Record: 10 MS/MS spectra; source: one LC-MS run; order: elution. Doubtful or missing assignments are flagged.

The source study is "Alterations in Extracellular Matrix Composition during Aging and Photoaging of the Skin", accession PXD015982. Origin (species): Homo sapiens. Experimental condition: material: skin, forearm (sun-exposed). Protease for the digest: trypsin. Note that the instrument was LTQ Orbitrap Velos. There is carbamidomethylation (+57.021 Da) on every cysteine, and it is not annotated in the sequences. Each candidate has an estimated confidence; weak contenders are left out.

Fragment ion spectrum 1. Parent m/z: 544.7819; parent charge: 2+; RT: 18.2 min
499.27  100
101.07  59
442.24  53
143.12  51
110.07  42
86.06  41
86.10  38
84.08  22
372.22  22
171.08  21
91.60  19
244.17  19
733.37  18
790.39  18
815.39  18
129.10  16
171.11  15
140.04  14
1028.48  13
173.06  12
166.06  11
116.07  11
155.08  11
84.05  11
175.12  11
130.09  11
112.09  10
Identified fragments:
mz,ion
84.05,Imm-Q-NH3
86.10,Imm-L/I
101.07,Imm-Q
110.07,Imm-H
112.09,Imm-R-NH3
143.12,a2
155.08,internal GP
171.08,internal P[Oxidation]G
171.11,b2
175.12,y1
442.24,y4
499.27,y5
733.37,y7
790.39,y8
Peptide: GLQGPHGPP[Oxidation]GR
Est. probability: 70%

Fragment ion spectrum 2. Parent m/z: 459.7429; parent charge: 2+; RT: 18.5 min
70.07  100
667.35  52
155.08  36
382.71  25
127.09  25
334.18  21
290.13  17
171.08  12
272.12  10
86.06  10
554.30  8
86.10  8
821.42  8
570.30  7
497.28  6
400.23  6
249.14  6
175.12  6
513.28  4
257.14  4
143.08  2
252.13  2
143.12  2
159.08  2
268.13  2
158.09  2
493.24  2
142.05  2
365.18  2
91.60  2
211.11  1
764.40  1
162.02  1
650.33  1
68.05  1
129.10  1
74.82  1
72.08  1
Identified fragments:
mz,ion
70.07,Imm-P
127.09,a2
155.08,b2
158.09,y1-NH3
175.12,y1
252.13,b3
257.14,y5 2+
334.18,y7 2+
382.71,y8 2+
493.24,internal PPGPSG
513.28,y5
570.30,y6
650.33,y7-NH3
667.35,y7
764.40,y8
821.42,y9
Peptide: PGPPGPSGPR
Est. probability: 90%
Modified residues: none
Monoisotopic mass: 917.4719 Da
Error: -0.7 ppm
Bond coverage: 6 of 9

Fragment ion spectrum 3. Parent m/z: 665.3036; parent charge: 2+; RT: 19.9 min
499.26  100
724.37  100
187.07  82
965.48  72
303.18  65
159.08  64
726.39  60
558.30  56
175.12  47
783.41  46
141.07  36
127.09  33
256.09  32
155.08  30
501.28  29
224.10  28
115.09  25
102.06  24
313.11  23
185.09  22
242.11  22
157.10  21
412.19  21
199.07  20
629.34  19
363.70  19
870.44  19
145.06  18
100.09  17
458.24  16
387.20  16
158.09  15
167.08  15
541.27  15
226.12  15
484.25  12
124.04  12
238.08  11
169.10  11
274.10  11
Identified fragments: no assignments
Peptide: unidentified

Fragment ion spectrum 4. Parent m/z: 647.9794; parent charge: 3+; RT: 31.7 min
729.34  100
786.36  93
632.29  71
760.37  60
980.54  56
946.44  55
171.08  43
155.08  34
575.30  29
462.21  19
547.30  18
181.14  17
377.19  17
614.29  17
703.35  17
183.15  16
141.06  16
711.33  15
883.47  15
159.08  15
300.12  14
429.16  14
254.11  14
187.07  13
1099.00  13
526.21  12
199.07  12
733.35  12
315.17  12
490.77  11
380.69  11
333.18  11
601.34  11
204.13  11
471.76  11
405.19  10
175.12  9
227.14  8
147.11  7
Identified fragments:
mz,ion
147.11,y1
155.08,internal GP
159.08,a2
171.08,internal P[Oxidation]G
187.07,b2
204.13,y2
300.12,b3
315.17,y3-H2O
333.18,y3
405.19,internal P[Oxidation]GPH
429.16,internal P[Oxidation]GEE
462.21,y4
526.21,internal PP[Oxidation]GEE
614.29,y6-H2O
632.29,y6
703.35,b15-H2O 2+
711.33,y7-H2O
729.34,y7
786.36,y8
946.44,b10
Peptide: GEP[Oxidation]GPHGIQGPIGPP[Oxidation]GEEGK
Est. probability: 35%

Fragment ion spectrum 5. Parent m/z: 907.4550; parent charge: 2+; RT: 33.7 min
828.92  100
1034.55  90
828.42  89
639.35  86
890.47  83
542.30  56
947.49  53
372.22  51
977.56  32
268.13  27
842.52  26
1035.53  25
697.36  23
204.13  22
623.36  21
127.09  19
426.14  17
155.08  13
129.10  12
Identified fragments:
mz,ion
127.09,internal GP-CO
129.10,y1-H2O
155.08,internal GP
204.13,y2
268.13,internal GPP[Oxidation]
372.22,y4
542.30,y6
639.35,y7
828.42,y19 2+
890.47,y10
947.49,y11
1034.55,y12
Peptide: TGPP[Oxidation]GPSGISGPPGPP[Oxidation]GPAGK
Est. probability: 30%

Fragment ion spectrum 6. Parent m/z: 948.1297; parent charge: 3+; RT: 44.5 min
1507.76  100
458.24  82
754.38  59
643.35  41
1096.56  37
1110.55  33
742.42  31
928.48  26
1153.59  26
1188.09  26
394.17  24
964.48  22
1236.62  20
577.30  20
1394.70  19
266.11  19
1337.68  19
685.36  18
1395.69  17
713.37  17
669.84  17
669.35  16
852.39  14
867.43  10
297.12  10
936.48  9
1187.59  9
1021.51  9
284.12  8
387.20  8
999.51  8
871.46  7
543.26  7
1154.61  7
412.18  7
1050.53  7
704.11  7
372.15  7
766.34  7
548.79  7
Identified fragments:
mz,ion
266.11,internal PGE-H2O
284.12,internal PGE
297.12,b3-H2O
372.15,b4
412.18,internal EQGP
458.24,y4
543.26,internal PP[Oxidation]GFQ
548.79,y11 2+
577.30,y12 2+
643.35,y6
669.35,y14 2+
669.84,y14 2+ 13C
742.42,y7
754.38,y16 2+
871.46,y8
928.48,y9
999.51,y10
1096.56,y11
1110.55,y23 2+
1153.59,y12
1187.59,y25 2+
1337.68,y14
1394.70,y15
1507.76,y16
Peptide: GEQGPPGPP[Oxidation]GFQGLP[Oxidation]GPSGPAGEVGKPGER
Est. probability: 35%

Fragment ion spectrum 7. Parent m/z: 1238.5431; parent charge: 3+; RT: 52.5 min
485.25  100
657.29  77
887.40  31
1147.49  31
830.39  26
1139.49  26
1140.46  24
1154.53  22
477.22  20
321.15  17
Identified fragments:
mz,ion
321.15,y2-NH3
477.22,b5
485.25,y3
657.29,y5
830.39,b9
887.40,b10
1139.49,y9
1154.53,b13
Peptide: GPQGHQGPAGPP[Oxidation]GP[Oxidation]P[Oxidation]GPPGPPGVSGGGYDFGYDGDFYR
Est. probability: 10%
Not ruled out: GPQGHQGPAGP[Oxidation]PGPP[Oxidation]GPP[Oxidation]GPPGVSGGGYDFGYDGDFYR, 10%; GPQGHQGPAGP[Oxidation]PGPP[Oxidation]GPPGPP[Oxidation]GVSGGGYDFGYDGDFYR, 10%
The site of the modification is ambiguous.

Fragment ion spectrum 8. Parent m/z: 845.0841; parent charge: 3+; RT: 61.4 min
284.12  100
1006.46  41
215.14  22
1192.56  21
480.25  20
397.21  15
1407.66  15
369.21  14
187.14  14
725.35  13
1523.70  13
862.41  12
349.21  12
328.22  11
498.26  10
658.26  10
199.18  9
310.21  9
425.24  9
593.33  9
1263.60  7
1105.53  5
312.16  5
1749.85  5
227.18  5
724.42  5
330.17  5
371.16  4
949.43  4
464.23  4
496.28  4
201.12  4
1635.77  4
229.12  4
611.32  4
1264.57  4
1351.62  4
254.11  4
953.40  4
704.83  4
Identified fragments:
mz,ion
254.11,b3-H2O
284.12,internal PAD
310.21,internal ITI-H2O
312.16,internal DIT-H2O
328.22,internal ITI
330.17,internal DIT
349.21,y3
371.16,internal SPAD
397.21,internal PADI
464.23,y4
498.26,internal PADIT
725.35,y6
862.41,y7
949.43,y8
1006.46,y9
1105.53,y10
1192.56,y11
1263.60,y12
1407.66,y14
1635.77,y16
Peptide: SSPADITILLDGSASVGSHNFDTTK
Est. probability: 90%
Modified residues: none
Monoisotopic mass: 2532.2344 Da
Error: -1.5 ppm
Bond coverage: 11 of 24
Species: Homo sapiens

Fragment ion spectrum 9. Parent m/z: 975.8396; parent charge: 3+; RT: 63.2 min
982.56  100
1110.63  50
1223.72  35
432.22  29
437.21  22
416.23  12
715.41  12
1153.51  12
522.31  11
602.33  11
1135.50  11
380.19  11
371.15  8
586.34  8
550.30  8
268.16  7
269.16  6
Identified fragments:
mz,ion
268.16,internal PGI
371.15,internal PSGE
380.19,internal PGPQ
432.22,y4
437.21,internal PGPQG
550.30,internal PGPQGL
602.33,y6
715.41,y7
982.56,y10
1110.63,y12
1135.50,b14-H2O
1153.51,b14
1223.72,y13
Peptide: GPSGEAGTAGPP[Oxidation]GTPGPQGLLGAPGILGLP[Oxidation]GSR
Est. probability: 35%

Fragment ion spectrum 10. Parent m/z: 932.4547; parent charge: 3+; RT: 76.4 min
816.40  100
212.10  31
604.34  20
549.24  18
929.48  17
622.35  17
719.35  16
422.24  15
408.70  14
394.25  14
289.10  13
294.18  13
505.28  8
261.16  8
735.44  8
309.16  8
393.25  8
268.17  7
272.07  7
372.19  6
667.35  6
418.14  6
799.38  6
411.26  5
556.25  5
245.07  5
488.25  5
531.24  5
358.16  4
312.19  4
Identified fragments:
mz,ion
212.10,b2
245.07,internal ED
261.16,y3
268.17,internal LPG
289.10,internal CQ
294.18,internal PIT-H2O
309.16,b3
312.19,internal PIT
358.16,internal LED
372.19,y4-NH3
394.25,a4
408.70,y8 2+
411.26,internal PITV
418.14,internal ECQ
422.24,b4
505.28,b5-H2O
549.24,y5
604.34,b6-H2O
622.35,b6
719.35,y7
735.44,b7
799.38,y8-NH3
816.40,y8
929.48,y9
Peptide: PNPITVILEDIDECQELPGLCQGGK
Est. probability: 90%
Modified residues: only the fixed ones
Monoisotopic mass: 2794.3517 Da
Error: -3.4 ppm
Bond coverage: 10 of 24
Species: Homo sapiens